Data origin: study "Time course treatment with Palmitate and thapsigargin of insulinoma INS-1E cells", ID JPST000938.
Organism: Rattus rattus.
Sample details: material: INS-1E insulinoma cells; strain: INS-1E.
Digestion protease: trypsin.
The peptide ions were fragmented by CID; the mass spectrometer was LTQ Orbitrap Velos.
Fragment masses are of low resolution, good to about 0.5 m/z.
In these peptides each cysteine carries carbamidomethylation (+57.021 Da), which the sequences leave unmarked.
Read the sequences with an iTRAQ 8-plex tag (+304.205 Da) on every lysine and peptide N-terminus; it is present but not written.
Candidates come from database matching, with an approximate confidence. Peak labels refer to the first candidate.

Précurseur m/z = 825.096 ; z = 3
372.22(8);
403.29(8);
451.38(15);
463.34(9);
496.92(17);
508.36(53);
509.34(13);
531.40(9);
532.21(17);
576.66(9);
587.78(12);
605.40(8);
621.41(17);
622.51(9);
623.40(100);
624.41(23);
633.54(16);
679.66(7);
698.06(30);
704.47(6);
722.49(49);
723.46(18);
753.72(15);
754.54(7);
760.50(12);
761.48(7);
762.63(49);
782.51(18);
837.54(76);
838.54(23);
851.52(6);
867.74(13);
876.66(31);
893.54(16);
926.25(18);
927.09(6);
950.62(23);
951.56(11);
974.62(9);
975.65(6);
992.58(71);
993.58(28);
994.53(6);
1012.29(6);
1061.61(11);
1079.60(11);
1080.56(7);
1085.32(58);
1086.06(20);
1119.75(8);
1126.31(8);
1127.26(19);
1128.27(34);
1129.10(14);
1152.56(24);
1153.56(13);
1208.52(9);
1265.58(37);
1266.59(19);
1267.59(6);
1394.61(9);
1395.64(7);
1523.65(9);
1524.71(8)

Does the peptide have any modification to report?
No, there is none to report.

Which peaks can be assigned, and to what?
m/z 451.38: y1
m/z 463.34: b2
m/z 496.92: b8 2+
m/z 508.36: y2
m/z 509.34: y2 13C
m/z 605.40: y3-H2O
m/z 621.41: b4
m/z 622.51: b4 13C
m/z 623.40: y3
m/z 624.41: y3 13C
m/z 633.54: b10 2+
m/z 698.06: b11 2+
m/z 722.49: y4 or b5
m/z 762.63: b12 2+
m/z 837.54: y5
m/z 838.54: y5 13C
m/z 876.66: y13 2+ or b14 2+
m/z 893.54: b7
m/z 926.25: b15 2+
m/z 950.62: y6
m/z 951.56: y6 13C
m/z 974.62: b16-H2O 2+ or b8-H2O
m/z 992.58: b8
m/z 993.58: b8 13C
m/z 1012.29: b17 2+
m/z 1061.61: y7-H2O
m/z 1079.60: y7
m/z 1080.56: y7 13C
m/z 1152.56: b9
m/z 1153.56: b9 13C
m/z 1265.58: b10
m/z 1266.59: b10 13C
m/z 1394.61: b11
m/z 1395.64: b11 13C
m/z 1523.65: b12
m/z 1524.71: b12 13C

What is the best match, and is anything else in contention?
1. SASATGNVCIEEIDVDGK 99%

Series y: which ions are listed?
y1, y2, y3, y5, y6 and y7.

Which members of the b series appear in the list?
b2, b4, b7, b8, b9, b10, b11, b12, b15 and b17.